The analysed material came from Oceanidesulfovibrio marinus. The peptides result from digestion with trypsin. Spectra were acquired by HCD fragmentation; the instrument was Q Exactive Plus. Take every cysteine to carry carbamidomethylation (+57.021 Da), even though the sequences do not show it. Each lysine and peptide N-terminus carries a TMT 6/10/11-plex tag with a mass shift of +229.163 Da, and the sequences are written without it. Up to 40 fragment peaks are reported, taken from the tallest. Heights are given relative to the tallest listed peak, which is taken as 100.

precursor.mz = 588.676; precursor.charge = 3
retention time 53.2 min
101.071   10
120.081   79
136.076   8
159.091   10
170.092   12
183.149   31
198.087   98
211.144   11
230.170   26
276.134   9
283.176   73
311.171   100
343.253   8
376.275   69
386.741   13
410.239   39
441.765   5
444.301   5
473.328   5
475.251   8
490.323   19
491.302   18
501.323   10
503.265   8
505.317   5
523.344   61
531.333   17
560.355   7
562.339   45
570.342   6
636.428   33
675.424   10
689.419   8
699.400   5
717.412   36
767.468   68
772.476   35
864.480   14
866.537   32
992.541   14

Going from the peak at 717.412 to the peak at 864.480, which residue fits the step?
The distance between the peaks is 147.068, which fits the residue mass of phenylalanine (F), 147.068.

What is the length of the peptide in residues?
It contains 11 residues.

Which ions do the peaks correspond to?
y1 (376.275), y2 (491.302), y3 (562.339), y4 (675.424), y5 (772.476), y5 2+ (386.741), b1 (343.253), b2 (444.301), b3 (531.333), b4 (717.412), b5 (864.480), b6 (992.541), y6-H2O 2+ (441.765), b4-H2O (699.400), a4 (689.419), int(QPIA) (410.239), Imm-Q (101.071), Imm-F (120.081), Imm-W (159.091), cleaved tag (230.170)

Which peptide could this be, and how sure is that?
LTSWFQPIADK
Confidence: high

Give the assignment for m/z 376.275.
Assignment for m/z 376.275: y1, i.e. the last residue (K), charge 1+.

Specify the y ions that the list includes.
y1, y2, y3, y4 and y5.

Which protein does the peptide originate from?
EAL domain-containing protein (E8L03_16205, A0ABX6NII4), residues 123 to 133 (other genes whose proteins hold it: 1).

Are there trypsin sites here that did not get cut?
Missed cleavages: none.